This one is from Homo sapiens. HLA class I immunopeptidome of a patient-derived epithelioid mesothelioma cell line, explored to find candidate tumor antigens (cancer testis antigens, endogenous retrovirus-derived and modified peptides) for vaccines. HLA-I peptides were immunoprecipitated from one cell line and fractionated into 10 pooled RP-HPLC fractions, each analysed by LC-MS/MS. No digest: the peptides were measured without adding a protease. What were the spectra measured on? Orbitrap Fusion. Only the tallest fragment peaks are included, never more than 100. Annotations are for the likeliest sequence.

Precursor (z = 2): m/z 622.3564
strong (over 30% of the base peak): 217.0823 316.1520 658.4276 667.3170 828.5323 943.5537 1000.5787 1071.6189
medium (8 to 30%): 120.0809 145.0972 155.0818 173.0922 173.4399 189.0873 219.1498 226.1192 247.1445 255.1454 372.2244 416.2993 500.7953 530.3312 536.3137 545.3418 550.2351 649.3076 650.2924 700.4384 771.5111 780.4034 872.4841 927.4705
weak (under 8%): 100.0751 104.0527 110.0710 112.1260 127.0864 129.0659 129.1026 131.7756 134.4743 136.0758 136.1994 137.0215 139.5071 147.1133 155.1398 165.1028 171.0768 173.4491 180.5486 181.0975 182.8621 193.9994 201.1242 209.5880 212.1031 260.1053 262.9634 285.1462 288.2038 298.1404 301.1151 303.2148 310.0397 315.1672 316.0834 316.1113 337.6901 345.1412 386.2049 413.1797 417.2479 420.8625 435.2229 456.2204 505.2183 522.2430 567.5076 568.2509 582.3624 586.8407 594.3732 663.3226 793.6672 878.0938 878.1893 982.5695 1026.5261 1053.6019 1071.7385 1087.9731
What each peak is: 147.1133 = y1 +K; 303.2148 = y2 +R; 416.2993 = y3 +L; 545.3418 = y4 +E; 658.4276 = y5 +I; 771.5111 = y6 +L; 828.5323 = y7 +G; 943.5537 = y8 +D; 1000.5787 = y9 +G; 500.7953 = y9²⁺; 1071.6189 = y10 +A; 536.3137 = y10²⁺; 586.8407 = y11²⁺ +T; 173.0922 = b2 +AT; 129.1026 = y1-H2O; 982.5695 = y9-H2O; 1053.6019 = y10-H2O; 155.0818 = b2-H2O; 226.1192 = b3-H2O; 145.0972 = a2; 129.0659 = int AG; 301.1151 = int AGDG; 345.1412 = int TAGD
Leading candidate: ATAGDGLIELRK, probability 0.99
Modifications: none
Elemental formula: C53H94N16O18
Calculated monoisotopic mass: 1242.6932 Da
Intensity explained: 47%
Bonds covered: 11 of 11
Source protein: Prohibitin 1 (PHB1, P35232)
Taxon: Homo sapiens
Measured neutral mass: 1242.698 Da
Residues the ladder does not order: none
Another precursor seems to contribute: SEVFLPNSNHV (2+, m/z 621.81): 217.0823 = b2; 255.1454 = y2; 316.1520 = b3; 456.2204 = y4; 667.3170 = y6; 780.4034 = y7; 927.4705 = y8